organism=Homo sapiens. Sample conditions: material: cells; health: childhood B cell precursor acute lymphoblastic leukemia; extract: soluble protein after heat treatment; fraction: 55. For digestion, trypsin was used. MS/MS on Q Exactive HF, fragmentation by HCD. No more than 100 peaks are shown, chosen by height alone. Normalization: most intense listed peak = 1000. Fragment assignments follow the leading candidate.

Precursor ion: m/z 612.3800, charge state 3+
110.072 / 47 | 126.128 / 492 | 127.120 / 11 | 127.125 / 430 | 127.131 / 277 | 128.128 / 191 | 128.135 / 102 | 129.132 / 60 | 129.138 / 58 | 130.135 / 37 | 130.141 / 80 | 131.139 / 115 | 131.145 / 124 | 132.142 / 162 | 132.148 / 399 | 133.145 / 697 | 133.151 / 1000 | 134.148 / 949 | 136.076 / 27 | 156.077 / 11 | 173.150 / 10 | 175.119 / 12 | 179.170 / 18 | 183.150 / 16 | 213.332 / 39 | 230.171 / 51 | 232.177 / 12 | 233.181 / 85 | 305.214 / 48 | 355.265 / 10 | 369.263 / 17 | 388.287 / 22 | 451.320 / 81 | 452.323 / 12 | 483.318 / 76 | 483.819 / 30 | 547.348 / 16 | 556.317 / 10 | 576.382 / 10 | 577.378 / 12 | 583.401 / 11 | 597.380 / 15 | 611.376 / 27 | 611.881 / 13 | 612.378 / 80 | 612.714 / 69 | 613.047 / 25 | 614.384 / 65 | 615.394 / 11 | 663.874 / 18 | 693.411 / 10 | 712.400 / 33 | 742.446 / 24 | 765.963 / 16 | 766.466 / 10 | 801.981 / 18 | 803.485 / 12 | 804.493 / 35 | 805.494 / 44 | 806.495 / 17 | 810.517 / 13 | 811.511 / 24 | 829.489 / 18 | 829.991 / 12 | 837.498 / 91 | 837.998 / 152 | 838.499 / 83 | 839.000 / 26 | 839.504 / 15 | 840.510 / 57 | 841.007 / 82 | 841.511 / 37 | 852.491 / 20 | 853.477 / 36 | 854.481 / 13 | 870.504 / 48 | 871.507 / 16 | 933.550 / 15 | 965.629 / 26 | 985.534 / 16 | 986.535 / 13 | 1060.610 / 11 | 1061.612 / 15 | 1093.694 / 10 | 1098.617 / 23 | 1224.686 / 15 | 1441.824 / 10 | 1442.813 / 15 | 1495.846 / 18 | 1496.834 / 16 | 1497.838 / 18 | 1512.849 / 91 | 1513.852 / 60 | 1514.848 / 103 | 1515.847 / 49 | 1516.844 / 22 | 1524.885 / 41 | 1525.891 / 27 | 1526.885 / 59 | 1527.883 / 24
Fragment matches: 126.13 is reporter, 127.12 is reporter, 127.13 is reporter, 127.13 is reporter, 128.13 is reporter, 128.14 is reporter, 129.13 is reporter, 129.14 is reporter, 130.14 is reporter, 130.14 is reporter, 131.14 is reporter, 131.15 is reporter, 132.14 is reporter, 132.15 is reporter, 133.15 is reporter, 133.15 is reporter, 134.15 is reporter, 136.08 is Imm-Y, 305.21 is intact tag, 369.26 is b1++, 451.32 is y1, 452.32 is y1 isotope, 483.32 is b3++, 483.82 is b3++ isotope, 547.35 is b4++, 612.38 is prec+++, 612.71 is prec+++ isotope, 613.05 is prec+++ 2nd isotope, 614.38 is y2, 742.45 is y3, 852.49 is y4-H2O, 853.48 is y4-NH3, 854.48 is y4-NH3 isotope, 870.50 is y4, 871.51 is y4 isotope, 965.63 is b3, 985.53 is y5, 986.54 is y5 isotope, 1093.69 is b4, 1098.62 is y6
Best hit: [+304.2071]-K[+304.2071]LDQQYK[+304.2071]
Confidence: 99%
Alternative assignments: none found
Mods: a TMTpro tag on the N-terminus, a TMTpro tag on K1 and a TMTpro tag on K7 | Monoisotopic mass: 1834.1134 Da | Explained intensity: 76% | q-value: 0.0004 | Measured neutral mass: 1834.118 Da | Stretches of unproven order: none